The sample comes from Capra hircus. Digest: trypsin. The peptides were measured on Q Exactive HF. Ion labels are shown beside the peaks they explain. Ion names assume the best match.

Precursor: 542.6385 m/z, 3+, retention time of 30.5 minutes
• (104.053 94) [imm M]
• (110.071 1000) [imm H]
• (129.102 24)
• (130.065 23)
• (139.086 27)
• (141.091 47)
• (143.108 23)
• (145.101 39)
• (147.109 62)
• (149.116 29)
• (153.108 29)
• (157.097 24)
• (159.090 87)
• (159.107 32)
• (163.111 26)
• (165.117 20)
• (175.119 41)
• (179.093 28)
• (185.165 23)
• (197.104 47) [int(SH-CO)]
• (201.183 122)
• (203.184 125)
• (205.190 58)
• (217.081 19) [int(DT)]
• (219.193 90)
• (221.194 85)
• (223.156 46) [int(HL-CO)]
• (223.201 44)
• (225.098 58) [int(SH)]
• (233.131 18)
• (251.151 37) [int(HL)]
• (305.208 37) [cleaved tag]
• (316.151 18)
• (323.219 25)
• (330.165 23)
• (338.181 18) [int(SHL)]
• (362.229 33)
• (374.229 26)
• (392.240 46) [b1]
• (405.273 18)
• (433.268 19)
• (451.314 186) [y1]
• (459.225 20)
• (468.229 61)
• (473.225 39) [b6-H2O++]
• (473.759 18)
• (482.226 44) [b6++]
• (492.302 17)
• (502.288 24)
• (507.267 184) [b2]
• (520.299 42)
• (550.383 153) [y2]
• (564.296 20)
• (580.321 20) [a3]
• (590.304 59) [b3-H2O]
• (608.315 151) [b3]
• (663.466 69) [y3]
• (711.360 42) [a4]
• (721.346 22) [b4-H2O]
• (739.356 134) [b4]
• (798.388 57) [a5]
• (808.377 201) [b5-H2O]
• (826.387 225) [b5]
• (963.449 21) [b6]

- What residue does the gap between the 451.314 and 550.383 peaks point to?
  The observed gap, 99.069, agrees with the residue mass of valine (V), 99.068.

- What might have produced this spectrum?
  1) [iTRAQ8plex]-SDTMSHLVK[iTRAQ8plex]: high

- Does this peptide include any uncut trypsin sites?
  Missed sites: 0.